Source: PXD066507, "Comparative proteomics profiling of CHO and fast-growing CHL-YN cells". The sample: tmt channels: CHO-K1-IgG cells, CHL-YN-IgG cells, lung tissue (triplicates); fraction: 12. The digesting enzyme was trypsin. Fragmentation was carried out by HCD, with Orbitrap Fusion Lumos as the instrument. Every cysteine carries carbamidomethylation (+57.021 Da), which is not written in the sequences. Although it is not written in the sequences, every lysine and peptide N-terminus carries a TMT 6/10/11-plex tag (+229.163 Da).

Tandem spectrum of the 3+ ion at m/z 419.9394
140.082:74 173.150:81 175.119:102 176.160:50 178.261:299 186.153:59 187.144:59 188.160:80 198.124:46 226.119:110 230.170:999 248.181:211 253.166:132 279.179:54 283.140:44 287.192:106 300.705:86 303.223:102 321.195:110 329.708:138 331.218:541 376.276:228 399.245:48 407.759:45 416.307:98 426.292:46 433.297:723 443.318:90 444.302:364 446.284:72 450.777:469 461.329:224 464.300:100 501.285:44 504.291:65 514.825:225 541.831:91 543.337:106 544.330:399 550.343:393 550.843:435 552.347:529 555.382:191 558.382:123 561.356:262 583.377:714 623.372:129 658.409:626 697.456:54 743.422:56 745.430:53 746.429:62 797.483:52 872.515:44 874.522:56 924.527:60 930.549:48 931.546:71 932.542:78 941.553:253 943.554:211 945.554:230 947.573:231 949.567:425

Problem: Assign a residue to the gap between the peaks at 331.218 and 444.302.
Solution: The step is 113.084; leucine or isoleucine (L/I) has residue mass 113.084 and matches it.

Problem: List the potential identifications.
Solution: TLRPQGK (0.99)

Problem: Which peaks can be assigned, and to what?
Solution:
tag ion	230.17
y2	433.30
b3-NH3	583.38
y4	658.41
b1	331.22
y3-NH3	544.33
b2	444.30
y3	561.36
y1	376.28
y4++	329.71
y4-NH3++	321.20
a1	303.22
y6++	464.30
a2	416.31
b3++	300.71
b4	697.46
y5-NH3	797.48
y5-NH3++	399.25
b2-H2O	426.29
y5++	407.76
internal PQG	283.14

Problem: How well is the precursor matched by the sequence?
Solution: m/z calculated: 419.9396. Resulting error: -0.5 ppm.